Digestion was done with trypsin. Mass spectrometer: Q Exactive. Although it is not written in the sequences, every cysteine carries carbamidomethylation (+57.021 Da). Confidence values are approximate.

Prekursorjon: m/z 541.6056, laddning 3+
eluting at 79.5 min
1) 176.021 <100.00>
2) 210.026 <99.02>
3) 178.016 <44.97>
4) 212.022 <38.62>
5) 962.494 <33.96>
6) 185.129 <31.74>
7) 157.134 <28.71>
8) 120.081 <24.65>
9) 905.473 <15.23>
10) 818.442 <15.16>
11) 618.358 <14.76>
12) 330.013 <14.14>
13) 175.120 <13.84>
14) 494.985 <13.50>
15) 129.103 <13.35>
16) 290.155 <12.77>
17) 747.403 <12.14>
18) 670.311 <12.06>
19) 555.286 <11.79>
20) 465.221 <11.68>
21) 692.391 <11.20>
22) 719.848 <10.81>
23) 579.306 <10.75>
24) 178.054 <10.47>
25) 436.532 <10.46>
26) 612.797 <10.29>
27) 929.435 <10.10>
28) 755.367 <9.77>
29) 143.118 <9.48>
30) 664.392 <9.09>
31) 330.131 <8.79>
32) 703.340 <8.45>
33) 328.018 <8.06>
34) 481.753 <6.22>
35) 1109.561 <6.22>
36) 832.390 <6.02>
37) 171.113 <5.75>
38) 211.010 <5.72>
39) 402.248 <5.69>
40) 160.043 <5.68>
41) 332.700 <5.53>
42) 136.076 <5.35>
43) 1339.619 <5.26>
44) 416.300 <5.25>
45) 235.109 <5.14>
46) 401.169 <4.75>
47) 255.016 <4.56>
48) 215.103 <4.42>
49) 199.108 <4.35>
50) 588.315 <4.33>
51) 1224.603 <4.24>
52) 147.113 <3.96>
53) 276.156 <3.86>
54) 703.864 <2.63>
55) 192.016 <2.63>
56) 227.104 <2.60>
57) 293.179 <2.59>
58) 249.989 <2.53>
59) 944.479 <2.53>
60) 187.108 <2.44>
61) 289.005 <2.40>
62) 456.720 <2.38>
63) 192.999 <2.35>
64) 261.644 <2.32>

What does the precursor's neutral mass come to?
(m/z − 1.00728) × 3 = 1621.795 Da.

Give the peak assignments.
{"962.494": "y9", "185.129": "b2", "157.134": "a2", "120.081": "imm. F", "905.473": "y8", "818.442": "y7", "618.358": "y5", "175.120": "y1", "747.403": "y6", "670.311": "y12^2+", "555.286": "y10^2+", "719.848": "y13^2+", "612.797": "y11^2+", "755.367": "y14^2+", "330.131": "internal VDD", "481.753": "y9^2+", "1109.561": "y10", "1339.619": "y12", "416.300": "y3", "401.169": "internal AVDD", "1224.603": "y11", "944.479": "y9-18"}

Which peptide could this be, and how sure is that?
IAVDDFGSAESDIKR
Assignment confidence: 99%
Probable co-eluting peptide: VREHGLPEDADNLR/3 at m/z 540.94, with y3 402.248, b5 579.306, y5 588.315, b6 692.391, y6 703.340, y8 929.435